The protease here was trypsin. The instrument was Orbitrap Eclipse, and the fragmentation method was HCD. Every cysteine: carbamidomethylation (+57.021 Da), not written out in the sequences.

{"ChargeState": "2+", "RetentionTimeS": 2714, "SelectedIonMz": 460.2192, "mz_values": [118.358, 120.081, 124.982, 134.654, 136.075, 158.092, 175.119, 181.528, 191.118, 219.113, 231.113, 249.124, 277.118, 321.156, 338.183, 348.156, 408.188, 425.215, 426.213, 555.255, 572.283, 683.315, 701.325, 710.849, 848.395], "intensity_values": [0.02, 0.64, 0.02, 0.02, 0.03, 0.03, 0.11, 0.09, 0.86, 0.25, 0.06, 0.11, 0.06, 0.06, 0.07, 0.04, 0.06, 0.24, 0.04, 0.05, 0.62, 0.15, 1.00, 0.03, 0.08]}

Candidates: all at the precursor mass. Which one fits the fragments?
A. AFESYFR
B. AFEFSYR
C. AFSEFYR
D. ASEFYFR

B
Matched b and y ions per candidate: 6 for A, 8 for B, 5 for C and 2 for D.

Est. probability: 99%
Explained peaks:
120.081: Imm-F
136.075: Imm-Y
158.092: y1-NH3
175.119: y1
191.118: a2
219.113: b2
249.124: internal-FE-CO
277.118: internal-FE
321.156: y2-NH3
338.183: y2
348.156: b3
408.188: y3-NH3
425.215: y3
555.255: y4-NH3
572.283: y4
683.315: y5-H2O
701.325: y5
848.395: y6